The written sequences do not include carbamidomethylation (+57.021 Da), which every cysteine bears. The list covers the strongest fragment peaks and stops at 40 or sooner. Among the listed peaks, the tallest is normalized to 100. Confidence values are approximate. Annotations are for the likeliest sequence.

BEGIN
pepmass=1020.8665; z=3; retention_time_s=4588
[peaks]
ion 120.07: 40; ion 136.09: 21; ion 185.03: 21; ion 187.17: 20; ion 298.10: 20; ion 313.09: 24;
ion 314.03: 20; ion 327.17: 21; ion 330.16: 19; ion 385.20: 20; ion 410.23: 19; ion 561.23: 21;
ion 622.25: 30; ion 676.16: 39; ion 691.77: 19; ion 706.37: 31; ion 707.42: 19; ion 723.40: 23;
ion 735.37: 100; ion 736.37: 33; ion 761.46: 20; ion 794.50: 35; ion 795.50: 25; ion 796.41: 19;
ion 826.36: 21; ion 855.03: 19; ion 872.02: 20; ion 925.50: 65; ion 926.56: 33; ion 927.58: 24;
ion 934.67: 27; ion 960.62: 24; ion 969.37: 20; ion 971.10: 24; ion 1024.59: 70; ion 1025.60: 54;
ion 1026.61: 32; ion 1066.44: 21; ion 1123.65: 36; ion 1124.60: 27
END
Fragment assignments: b5+ = 735.37, y10+ = 1024.59, y9+ = 925.50, y10+ iso1 = 1025.60, F immonium = 120.07, y11+ = 1123.65, y8+ = 794.50, b5+ iso1 = 736.37, y9+ iso1 = 926.56, b4+ = 622.25, y11+ iso1 = 1124.60, b2-NH3+ = 313.09, b17-H2O++ or y27-H2O+++ = 960.62, y7+ = 723.40, b13++ or y17++ = 826.36, Y immonium = 136.09, b8+ = 1066.44, b17++ = 969.37, b14++ = 855.03, y4+ = 410.23, b2+ = 330.16
Call: YR(+10.01)YELPSFNDDIQGTGAVVMASLIAALK(+8.01)
Chance of being right: 90%
Mods: a heavy SILAC label on R2 and a heavy SILAC label on K28 | Formula: C125[13C]12H216N28[15N]6O42S | Calculated mass: 3059.5757 Da | Matched intensity: 63% | Cleavages seen: 11 of 27 | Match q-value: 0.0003 | Source protein: NAD-dependent malic enzyme, mitochondrial (MAE1, P36013) | Protein positions: 344-371 | Species: Saccharomyces cerevisiae

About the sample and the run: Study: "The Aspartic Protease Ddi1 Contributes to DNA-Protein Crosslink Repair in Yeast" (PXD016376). Species of origin: Saccharomyces cerevisiae. Sample details: material: chromatin fraction. Digestion was done with trypsin. Instrument: Orbitrap Fusion (fragmentation by HCD). MS2 resolution: low (0.5 m/z tolerance).